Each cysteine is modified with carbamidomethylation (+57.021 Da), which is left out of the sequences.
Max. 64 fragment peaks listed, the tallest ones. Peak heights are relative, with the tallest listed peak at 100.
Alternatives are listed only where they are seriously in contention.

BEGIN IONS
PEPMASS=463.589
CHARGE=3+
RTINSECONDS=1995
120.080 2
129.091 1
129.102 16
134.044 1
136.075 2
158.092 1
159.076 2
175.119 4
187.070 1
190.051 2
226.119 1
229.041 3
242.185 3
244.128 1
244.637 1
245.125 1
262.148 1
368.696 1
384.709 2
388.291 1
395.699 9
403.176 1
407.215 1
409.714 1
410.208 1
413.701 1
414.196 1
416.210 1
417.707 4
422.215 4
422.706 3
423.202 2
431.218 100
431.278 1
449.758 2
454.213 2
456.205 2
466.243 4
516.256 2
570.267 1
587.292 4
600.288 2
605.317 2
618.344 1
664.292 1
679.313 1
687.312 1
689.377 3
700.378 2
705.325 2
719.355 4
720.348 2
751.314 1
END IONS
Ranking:
- KNCLALADDKKL, fairly confident, 90%
PTMs: only the fixed ones
Chemical formula: C59H105N17O19S
Bonds covered: 6 of 11
Source protein: Core histone macro-H2A.1 (MACROH2A1, O75367)
Protein positions: 292-303
Organism: Homo sapiens
Precursor neutral mass: 1387.745 Da
Order not shown by the fragments: K1-C3, K10-L12
Labelled peaks:
ion	m/z
b_2-NH3+	226.119
y_2-H2O+	242.185
y_3+	388.291
b_3+	403.176
b_4+	516.256
b_5-NH3+	570.267
b_5+	587.292
y_5+	618.344
y_6+	689.377
b_6+	700.378

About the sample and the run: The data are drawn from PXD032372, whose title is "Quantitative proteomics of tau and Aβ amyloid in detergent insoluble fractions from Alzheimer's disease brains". In terms of species, the sample is from Homo sapiens. Sample conditions: material: frontal cortex; clinical group: Alzheimer's disease. Proteins were proteolysed with Lys-N. Data were collected with HCD fragmentation on Orbitrap Eclipse.